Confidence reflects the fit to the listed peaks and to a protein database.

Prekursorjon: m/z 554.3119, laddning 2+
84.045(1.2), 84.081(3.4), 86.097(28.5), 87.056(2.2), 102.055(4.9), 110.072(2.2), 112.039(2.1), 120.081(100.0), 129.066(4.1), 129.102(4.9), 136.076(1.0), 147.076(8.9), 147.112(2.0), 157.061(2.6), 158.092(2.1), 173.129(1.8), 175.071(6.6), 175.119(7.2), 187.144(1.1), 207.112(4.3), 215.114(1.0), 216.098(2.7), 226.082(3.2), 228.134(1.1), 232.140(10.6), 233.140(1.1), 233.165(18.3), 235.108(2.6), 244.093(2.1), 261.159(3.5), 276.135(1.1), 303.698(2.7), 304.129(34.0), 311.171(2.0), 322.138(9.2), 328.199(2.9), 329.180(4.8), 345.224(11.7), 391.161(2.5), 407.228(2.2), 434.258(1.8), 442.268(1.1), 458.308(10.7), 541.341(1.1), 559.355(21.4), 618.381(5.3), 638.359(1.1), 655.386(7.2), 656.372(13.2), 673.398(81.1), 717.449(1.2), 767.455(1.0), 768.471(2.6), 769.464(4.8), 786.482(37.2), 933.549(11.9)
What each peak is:
175.12  y1 +R
232.14  y2 +G
345.22  y3 +L
458.31  y4 +L
559.36  y5 +T
673.40  y6 +N
786.48  y7 +I
933.55  y8 +F
175.07  b2 +SS
322.14  b3 +F
158.09  y1-NH3
215.11  y2-NH3
328.20  y3-NH3
541.34  y5-H2O
655.39  y6-H2O
656.37  y6-NH3
768.47  y7-H2O
157.06  b2-H2O
304.13  b3-H2O
147.08  a2
207.11  int(SF-CO)
216.10  int(NT)
228.13  int(IN)
233.17  int(FI-CO)
235.11  int(SF)
261.16  int(FI)
311.17  int(INT-H2O)
329.18  int(INT)
442.27  int(INTL)
86.10  immonium L/I
87.06  immonium N
120.08  immonium F
Peptide call: SSFINTLLGR
Confidence: almost certain, 99%
Other contenders: none in contention
Formula: C49H82N14O15
Theoretical neutral mass: 1106.6084 Da
Bonds covered: 8 of 9
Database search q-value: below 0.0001
Protein's organism: Streptococcus mutans
Observed mass: 1106.609 Da
Order taken from the database: none

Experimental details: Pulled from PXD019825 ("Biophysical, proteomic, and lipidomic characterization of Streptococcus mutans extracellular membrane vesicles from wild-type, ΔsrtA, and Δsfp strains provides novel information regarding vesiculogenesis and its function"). Sample source (organism): Streptococcus mutans serotype C. Experimental condition: material: cytoplasmic membrane; medium: Terleckyj defined medium; genotype: srtA deletion. The digesting enzyme was trypsin. Instrument: Q Exactive HF.